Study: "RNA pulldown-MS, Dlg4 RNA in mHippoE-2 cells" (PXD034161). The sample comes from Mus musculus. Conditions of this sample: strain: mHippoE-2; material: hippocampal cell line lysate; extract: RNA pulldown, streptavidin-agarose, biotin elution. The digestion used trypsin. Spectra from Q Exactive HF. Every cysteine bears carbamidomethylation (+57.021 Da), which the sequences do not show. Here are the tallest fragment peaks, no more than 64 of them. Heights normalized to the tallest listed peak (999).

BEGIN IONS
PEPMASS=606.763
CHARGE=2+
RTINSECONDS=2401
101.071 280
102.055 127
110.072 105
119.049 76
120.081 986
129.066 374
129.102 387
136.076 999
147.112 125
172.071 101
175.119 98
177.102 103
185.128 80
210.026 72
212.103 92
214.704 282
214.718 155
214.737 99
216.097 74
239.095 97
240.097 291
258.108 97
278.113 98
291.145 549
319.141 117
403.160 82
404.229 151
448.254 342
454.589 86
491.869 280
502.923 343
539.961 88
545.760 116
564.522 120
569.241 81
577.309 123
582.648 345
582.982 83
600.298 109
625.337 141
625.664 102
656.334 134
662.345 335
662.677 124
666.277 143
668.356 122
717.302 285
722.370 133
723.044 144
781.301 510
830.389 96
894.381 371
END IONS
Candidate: GGGFLDGEM[Oxidation]DAK - probable
Mods: oxidation on M9
Elemental formula: C50H77N13O20S
Backbone bonds with an ion: 5 of 11
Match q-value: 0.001
From protein: CREB-regulated transcription coactivator 2 (Crtc2, Q3U182)
Organism: Mus musculus
Peaks accounted for: 102.055 is imm E, 120.081 is imm F, 129.102 is y1-H2O, 147.112 is y1, 172.071 is b3, 291.145 is a4, 319.141 is b4, 569.241 is y11-H2O++, 666.277 is y6, 717.302 is y7-CH4SO, 781.301 is y7, 830.389 is y8-CH4SO, 894.381 is y8